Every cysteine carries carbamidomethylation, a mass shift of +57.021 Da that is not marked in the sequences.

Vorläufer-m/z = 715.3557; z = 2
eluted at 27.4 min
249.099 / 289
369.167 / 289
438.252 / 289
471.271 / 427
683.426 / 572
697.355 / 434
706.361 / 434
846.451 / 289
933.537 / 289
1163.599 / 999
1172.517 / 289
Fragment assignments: y4 (471.271); y6 (683.426); y10 (1163.599); b2-H2O (249.099); precursor-H2O 2+ (706.361)
Ranking: {"EHTESYVIPQAR": "90%"}
Modified residues: none
Elemental formula: C62H96N18O21
Theoretical neutral mass: 1428.6997 Da
Share of listed intensity explained: 59%
Source protein: Platelet endothelial cell adhesion molecule (Pecam1, Q08481)
Residues: 79-90
Species: Mus musculus
Precursor neutral mass: 1428.697 Da

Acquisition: The sample derives from Mus musculus. Sample conditions: time: adult. Enzyme: trypsin. Data acquired on TripleTOF 5600.